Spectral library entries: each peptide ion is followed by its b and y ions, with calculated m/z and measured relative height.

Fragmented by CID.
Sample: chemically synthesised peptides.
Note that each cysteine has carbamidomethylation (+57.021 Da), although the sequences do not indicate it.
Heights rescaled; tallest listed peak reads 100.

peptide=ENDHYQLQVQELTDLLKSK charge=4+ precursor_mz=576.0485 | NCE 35
234.145 = 1 [y2]; 235.150 = 1 [y6^3]; 238.166 = 1 [y4^2]; 244.093 = 1 [b2]; 268.832 = 1 [y7^3]; 294.708 = 1 [y5^2]
349.541 = 1 [y9^3]; 352.221 = 1 [y6^2]; 359.120 = 1 [b3]; 362.240 = 2 [y3]; 392.227 = 6 [y10^3]; 394.154 = 1 [b6^2]
402.745 = 2 [y7^2]; 425.250 = 15 [y11^3]; 450.696 = 8 [b7^2]; 459.287 = 13 [y8^2]; 467.936 = 10 [y12^3]; 475.324 = 1 [y4]
496.179 = 2 [b4]; 514.725 = 9 [b8^2]; 523.808 = 26 [y9^2]; 548.317 = 8 [y14^3]; 564.259 = 6 [b9^2]; 587.838 = 28 [y10^2]
588.408 = 22 [y5]; 602.672 = 4 [y15^3]; 628.289 = 2 [b10^2]; 637.372 = 100 [y11^2]; 648.358 = 2 [y16^3]; 659.242 = 3 [b5]
692.810 = 18 [b11^2]; 701.401 = 54 [y12^2]; 703.435 = 4 [y6]; 749.352 = 4 [b12^2]; 757.943 = 28 [y13^2]; 787.301 = 2 [b6]
799.876 = 1 [b13^2]; 804.483 = 2 [y7]; 821.972 = 1 [y14^2]; 857.389 = 1 [b14^2]; 900.385 = 1 [b7]; 903.504 = 1 [y15^2]
917.567 = 1 [y8]; 970.473 = 1 [b16^2]; 1028.443 = 1 [b8]; 1029.547 = 1 [y17^2]; 1046.609 = 1 [y9]; 1255.570 = 1 [b10]
1273.736 = 1 [y11]

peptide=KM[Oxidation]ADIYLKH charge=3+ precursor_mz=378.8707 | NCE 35
156.077 = 20 [y1]; 199.132 = 2 [y3^2]; 276.138 = 1 [b2]; 280.663 = 19 [y4^2]; 284.172 = 4 [y2]; 288.147 = 1 [b5^2]
337.205 = 100 [y5^2]; 347.175 = 2 [b3]; 369.678 = 2 [b6^2]; 394.719 = 1 [y6^2]; 397.256 = 25 [y3]; 426.220 = 1 [b7^2]
430.237 = 3 [y7^2]; 462.202 = 45 [b4]; 490.268 = 1 [b8^2]; 503.755 = 20 [y8^2]; 560.319 = 15 [y4]; 575.286 = 17 [b5]
673.403 = 1 [y5]; 738.349 = 2 [b6]; 788.430 = 1 [y6]; 851.433 = 2 [b7]; 859.467 = 1 [y7]

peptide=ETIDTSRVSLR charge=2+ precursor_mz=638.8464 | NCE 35
231.098 = 1 [b2]; 288.203 = 2 [y2]; 344.182 = 1 [b3]; 359.222 = 1 [y6^2]; 375.235 = 2 [y3]; 402.198 = 3 [b7^2]
409.746 = 26 [y7^2]; 459.209 = 1 [b4]; 467.259 = 3 [y8^2]; 474.303 = 3 [y4]; 495.249 = 1 [b9^2]; 560.256 = 14 [b5]
574.325 = 13 [y10^2]; 630.405 = 100 [y5]; 647.288 = 1 [b6]; 717.437 = 2 [y6]; 803.389 = 2 [b7]; 818.484 = 1 [y7]
902.458 = 1 [b8]; 933.511 = 1 [y8]; 989.490 = 2 [b9]; 1046.595 = 1 [y9]; 1102.574 = 5 [b10]; 1147.643 = 1 [y10]

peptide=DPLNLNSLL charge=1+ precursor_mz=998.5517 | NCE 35
326.171 = 1 [b3]; 332.218 = 1 [y3]; 440.214 = 4 [b4]; 446.261 = 1 [y4]; 553.298 = 15 [b5]; 559.345 = 1 [y5]
667.341 = 12 [b6]; 673.388 = 3 [y6]; 754.373 = 22 [b7]; 786.472 = 2 [y7]; 867.457 = 100 [b8]; 883.525 = 2 [y8]

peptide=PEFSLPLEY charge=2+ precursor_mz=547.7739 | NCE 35
182.081 = 15 [y1]; 227.103 = 1 [b2]; 311.124 = 5 [y2]; 374.171 = 3 [b3]; 424.208 = 2 [y3]; 461.203 = 3 [b4]
521.261 = 100 [y4]; 574.287 = 96 [b5]; 634.345 = 1 [y5]; 671.340 = 3 [b6]; 721.377 = 2 [y6]; 784.424 = 11 [b7]
868.445 = 1 [y7]; 913.467 = 48 [b8]; 997.488 = 1 [y8]